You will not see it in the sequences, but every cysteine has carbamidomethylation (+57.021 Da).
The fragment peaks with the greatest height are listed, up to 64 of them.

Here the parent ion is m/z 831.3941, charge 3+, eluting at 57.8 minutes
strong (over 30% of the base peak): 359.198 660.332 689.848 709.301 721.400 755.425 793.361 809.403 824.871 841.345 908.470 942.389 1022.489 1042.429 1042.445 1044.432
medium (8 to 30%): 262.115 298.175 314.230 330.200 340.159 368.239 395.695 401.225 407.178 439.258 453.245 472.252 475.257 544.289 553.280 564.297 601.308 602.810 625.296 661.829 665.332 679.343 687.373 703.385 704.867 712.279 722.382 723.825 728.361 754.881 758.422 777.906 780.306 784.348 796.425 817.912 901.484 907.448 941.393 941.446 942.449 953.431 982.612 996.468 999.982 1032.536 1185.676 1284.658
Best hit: TPVTGSHQVPTMTLTTMMEACAK
Certainty: good
Next best: none close
Molecular formula: C103H174N28O35S4
Monoisotopic mass: 2491.1579 Da
Mass error: +1.0 ppm
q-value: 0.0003
Protein: Inositol 1,4,5-trisphosphate-gated calcium channel ITPR2 (ITPR2, Q14571)
Residues the ladder does not order: T1-V3, T4-V9, P10-T11, M12-L14, T16-M17, M18-E19, A20-K23
Ions assigned: 660.33 = b13-H2O++ | 1042.43 = y9 | 709.30 = y6 | 793.36 = y14++ | 1022.49 = b19++ | 817.91 = b16-H2O++ | 395.70 = b8-H2O++ | 941.39 = y8 | 544.29 = b11-H2O++ | 553.28 = b11++ | 298.18 = b3 | 784.35 = y14-H2O++ | 907.45 = b9

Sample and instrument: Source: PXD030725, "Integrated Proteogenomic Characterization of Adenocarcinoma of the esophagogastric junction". In terms of species, the sample is from Homo sapiens. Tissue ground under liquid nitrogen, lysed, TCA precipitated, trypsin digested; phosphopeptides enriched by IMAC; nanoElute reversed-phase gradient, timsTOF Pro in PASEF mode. Conditions of this sample: material: esophagogastric junction tissue. Protein digestion was performed with trypsin.